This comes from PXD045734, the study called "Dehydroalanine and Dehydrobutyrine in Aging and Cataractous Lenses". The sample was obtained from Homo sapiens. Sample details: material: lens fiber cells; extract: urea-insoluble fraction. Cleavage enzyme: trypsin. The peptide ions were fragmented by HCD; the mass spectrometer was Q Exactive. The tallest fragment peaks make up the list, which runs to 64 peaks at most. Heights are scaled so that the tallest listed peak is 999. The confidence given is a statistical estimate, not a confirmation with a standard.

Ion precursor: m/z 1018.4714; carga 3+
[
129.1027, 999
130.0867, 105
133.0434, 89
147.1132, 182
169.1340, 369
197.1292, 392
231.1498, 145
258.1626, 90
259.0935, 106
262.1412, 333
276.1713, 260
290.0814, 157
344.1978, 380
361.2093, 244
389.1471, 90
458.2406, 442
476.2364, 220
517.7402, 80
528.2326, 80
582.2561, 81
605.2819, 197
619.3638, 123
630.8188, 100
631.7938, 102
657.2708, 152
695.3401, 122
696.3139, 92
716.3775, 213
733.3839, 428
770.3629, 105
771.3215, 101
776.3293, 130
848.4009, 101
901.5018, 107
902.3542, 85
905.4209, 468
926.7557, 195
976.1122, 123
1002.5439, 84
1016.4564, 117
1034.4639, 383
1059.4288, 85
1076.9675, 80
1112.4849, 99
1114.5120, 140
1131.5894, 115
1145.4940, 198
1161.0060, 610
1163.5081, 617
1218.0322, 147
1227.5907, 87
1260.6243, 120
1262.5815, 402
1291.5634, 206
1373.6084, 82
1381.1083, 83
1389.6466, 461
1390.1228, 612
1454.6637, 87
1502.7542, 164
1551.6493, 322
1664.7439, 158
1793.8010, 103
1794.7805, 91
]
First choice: KFPVFNPATEEELC[Carbamidomethyl]Q[Deamidated]VEEGDKEDVDK
Estimated probability: 0.99
PTMs: carbamidomethylation on C14 and deamidation on Q15 | Chemical formula: C132H201N31O50S | Monoisotopic mass: 3052.3859 Da | Intensity explained: 85% | Backbone bonds with an ion: 22 of 25 | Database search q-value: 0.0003 | Protein's organism: Homo sapiens | Observed mass: 3052.392 Da | Order not shown by the fragments: K1-F2, P3-V4, N6-P7
Identified fragments:
147.11	y1
262.14	y2
361.21	y3
476.24	y4
605.28	y5
733.38	y6
848.40	y7
905.42	y8
1034.46	y9
517.74	y9(2+)
1163.51	y10
582.26	y10(2+)
1262.58	y11
631.79	y11(2+)
696.31	y12(2+)
1551.65	y13
776.33	y13(2+)
1664.74	y14
1793.80	y15
1076.97	y18(2+)
1112.48	y19(2+)
1218.03	y21(2+)
1291.56	y22(2+)
926.76	y24(3+)
276.17	b2
619.36	b5
901.50	b8
1002.54	b9
1131.59	b10
1260.62	b11
630.82	b11(2+)
695.34	b12(2+)
1502.75	b13
1161.01	b20(2+)
129.10	y1-18
130.09	y1-17
1016.46	y9-18
1145.49	y10-18
1373.61	y12-18
1381.11	y24-17(2+)
1454.66	y25-17(2+)
258.16	b2-18
716.38	b6-17
169.13	internal-PV-28
197.13	internal-PV
259.09	internal-EE
290.08	internal-C[Carbamidomethyl]Q[Deamidated]
344.20	internal-FPV
389.15	internal-C[Carbamidomethyl]Q[Deamidated]V
458.24	internal-PVFN
528.23	internal-PATEE
657.27	internal-PATEEE
133.04	imm C(cam)